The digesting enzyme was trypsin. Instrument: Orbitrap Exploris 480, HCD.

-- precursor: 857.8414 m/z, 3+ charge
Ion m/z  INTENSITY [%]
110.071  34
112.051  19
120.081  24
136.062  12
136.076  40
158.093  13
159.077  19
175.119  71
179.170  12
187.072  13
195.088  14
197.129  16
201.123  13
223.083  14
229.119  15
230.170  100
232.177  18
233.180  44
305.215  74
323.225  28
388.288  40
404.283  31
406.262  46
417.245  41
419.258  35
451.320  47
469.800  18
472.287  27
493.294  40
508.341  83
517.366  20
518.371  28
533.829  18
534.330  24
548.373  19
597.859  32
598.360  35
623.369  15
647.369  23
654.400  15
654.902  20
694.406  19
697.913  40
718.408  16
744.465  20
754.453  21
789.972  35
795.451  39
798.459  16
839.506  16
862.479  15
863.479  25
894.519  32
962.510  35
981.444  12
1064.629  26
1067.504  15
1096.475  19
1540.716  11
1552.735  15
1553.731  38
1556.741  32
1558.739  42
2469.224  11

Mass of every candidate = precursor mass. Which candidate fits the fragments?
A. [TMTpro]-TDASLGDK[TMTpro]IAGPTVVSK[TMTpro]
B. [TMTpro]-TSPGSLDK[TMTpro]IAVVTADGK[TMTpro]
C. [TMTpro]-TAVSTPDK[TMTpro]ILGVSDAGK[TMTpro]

B, sequence [TMTpro]-TSPGSLDK[TMTpro]IAVVTADGK[TMTpro]. Ion types: b and y; matched: 2 for A, 15 for B and 4 for C.

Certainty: 0.99
Peak assignments:
305.215: cleaved tag
406.262: b1
451.320: y1
493.294: b2
508.341: y2
623.369: y3
647.369: b4
694.406: y4
697.913: b8++
754.453: b9++
789.972: b10++
795.451: y5
839.506: b11++
894.519: y6
962.510: b7
1064.629: y8